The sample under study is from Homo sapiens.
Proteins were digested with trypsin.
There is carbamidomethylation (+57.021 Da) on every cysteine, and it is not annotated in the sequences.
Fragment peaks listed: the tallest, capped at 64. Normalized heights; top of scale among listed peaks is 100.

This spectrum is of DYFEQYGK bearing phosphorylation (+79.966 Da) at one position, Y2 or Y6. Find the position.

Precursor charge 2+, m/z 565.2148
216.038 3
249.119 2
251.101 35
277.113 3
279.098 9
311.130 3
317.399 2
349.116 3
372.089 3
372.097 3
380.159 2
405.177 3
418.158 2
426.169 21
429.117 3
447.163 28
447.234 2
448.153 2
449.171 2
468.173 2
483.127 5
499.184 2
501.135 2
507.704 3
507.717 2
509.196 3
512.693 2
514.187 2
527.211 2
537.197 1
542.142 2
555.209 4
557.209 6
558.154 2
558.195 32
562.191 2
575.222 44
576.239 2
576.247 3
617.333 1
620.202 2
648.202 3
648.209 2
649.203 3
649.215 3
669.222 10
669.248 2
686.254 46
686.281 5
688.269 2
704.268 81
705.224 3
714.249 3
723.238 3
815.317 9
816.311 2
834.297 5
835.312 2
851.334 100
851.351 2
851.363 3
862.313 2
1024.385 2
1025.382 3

The modified residue is Y6: DYFEQY(ph)GK. What is seen for y4 at 575.222, y5 at 704.268 and y6 at 851.334 fits Y6 and does not fit Y2.

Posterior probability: 0.99
Labelled peaks: 251.101 a2 | 279.098 b2 | 372.097 internal-QY(ph) | 405.177 internal-FEQ | 426.169 b3 | 429.117 internal-QY(ph)G | 447.163 y3 | 483.127 internal-EQY(ph)-H2O | 499.184 y7-NH3++ | 501.135 internal-EQY(ph) | 507.704 y7++ | 527.211 a4 | 537.197 b4-H2O | 555.209 b4 | 557.209 y4-H2O | 558.195 y4-NH3 | 575.222 y4 | 648.209 internal-FEQY(ph) | 686.254 y5-H2O | 704.268 y5 | 851.334 y6